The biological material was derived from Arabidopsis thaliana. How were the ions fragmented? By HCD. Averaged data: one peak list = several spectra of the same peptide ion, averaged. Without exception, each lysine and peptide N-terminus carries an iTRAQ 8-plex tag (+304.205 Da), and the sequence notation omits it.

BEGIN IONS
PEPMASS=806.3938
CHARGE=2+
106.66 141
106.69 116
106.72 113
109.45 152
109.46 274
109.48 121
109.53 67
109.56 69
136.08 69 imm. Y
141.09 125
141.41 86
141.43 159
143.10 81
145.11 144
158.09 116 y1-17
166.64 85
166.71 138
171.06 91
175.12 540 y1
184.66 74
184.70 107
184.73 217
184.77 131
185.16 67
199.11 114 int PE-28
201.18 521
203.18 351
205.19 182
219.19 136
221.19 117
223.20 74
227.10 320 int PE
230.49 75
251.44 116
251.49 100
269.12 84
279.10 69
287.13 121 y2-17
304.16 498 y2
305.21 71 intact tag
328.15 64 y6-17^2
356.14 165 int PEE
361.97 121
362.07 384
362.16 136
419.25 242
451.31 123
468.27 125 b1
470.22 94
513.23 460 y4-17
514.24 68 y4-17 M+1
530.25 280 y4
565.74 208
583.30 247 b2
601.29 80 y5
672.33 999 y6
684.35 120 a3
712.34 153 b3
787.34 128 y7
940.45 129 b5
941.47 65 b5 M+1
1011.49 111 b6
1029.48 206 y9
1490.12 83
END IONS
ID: YDEIDAAPEER (near certain)
Mods: only the fixed ones
Monoisotopic mass: 1610.7731 Da
Matched intensity: 48%
From protein: Elongation factor Tu, chloroplastic (TUFA, P17745)
Location: 114-124
Organism: Arabidopsis thaliana
Order not shown by the fragments: P8-E9